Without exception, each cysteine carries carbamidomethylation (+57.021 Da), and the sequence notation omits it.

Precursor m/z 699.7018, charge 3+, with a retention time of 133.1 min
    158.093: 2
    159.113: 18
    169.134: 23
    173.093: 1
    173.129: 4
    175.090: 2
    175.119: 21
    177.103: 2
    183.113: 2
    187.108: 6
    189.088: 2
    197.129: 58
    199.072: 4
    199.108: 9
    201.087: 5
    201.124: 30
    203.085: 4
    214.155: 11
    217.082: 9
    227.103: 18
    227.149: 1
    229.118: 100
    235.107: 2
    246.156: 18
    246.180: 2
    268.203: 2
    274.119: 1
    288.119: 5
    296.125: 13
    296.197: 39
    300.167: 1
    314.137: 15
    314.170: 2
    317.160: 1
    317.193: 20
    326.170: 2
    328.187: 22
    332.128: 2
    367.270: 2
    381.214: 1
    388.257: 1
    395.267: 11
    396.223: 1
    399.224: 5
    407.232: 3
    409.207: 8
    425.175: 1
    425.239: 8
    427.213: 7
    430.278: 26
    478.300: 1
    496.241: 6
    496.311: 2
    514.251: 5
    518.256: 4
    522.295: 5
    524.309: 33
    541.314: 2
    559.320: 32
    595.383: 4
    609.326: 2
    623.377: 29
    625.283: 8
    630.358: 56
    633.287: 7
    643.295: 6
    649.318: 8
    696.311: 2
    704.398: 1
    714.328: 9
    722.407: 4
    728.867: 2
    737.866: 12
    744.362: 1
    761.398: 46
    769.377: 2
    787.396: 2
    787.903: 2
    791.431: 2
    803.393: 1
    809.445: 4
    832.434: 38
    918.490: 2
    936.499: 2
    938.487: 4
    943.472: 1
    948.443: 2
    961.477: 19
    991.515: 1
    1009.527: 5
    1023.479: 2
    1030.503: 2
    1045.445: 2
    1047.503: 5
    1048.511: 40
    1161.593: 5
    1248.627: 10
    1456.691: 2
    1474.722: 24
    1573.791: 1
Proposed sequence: VEVPVVPESLSEAMAELAAR
Match probability: 99%
Molecular formula: C91H153N23O31S
Monoisotopic mass: 2096.0824 Da
Mass error: +0.6 ppm
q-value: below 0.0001
Organism: Paracoccus denitrificans
Measured neutral mass: 2096.084 Da
Order taken from the database: V1-E2, P7-E8
Annotated peaks:
* 229.118 = b2
* 197.129 = int VP
* 630.358 = y6
* 761.398 = y7
* 1048.511 = y10
* 296.197 = int VPV
* 832.434 = y8
* 524.309 = b5
* 559.320 = y5
* 201.124 = a2
* 623.377 = b6
* 430.278 = y4
* 1474.722 = y14
* 169.134 = int VP-CO
* 328.187 = b3
* 175.119 = y1
* 317.193 = y3
* 961.477 = y9
* 227.103 = int PE
* 246.156 = y2
* 314.137 = int PES
* 296.125 = int PES-H2O
* 737.866 = y14++
* 395.267 = int VPVV
* 1248.627 = y12
* 199.108 = int PE-CO
* 217.082 = int ES
* 425.239 = b4
* 643.295 = int PESLSE
* 288.119 = int SEA
* 1161.593 = y11
* 514.251 = int PESLS
* 201.087 = int EA
* 522.295 = int PVVPE
* 199.072 = int ES-H2O
* 595.383 = a6
* 203.085 = int AM
* 407.232 = b4-H2O
* 787.903 = y15++ 13C
* 158.093 = y1-NH3
* 189.088 = int ES-CO
* 609.326 = int PVVPES
* 175.090 = int AM-CO
* 332.128 = int EAM
* 1030.503 = y10-H2O
* 314.170 = int AEL
* 496.311 = a5
* 326.170 = int EVP
* 936.499 = b9
* 541.314 = y5-H2O
* 787.396 = y15++
* 918.490 = b9-H2O
* 1573.791 = y15
* 173.093 = int EA-CO
* 943.472 = y9-H2O
* 300.167 = y3-NH3

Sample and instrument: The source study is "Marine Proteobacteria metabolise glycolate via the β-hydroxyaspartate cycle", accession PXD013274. The specimen is from Paracoccus denitrificans PD1222. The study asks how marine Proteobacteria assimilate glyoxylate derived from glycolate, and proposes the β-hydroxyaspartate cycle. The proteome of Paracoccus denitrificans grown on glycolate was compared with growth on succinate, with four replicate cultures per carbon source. Sample details: strain: PD1222; material: cells; time: mid-exponential phase; extract: SDS lysate, tryptic peptides (SP3). Digestion was done with trypsin. Source instrument: Q Exactive.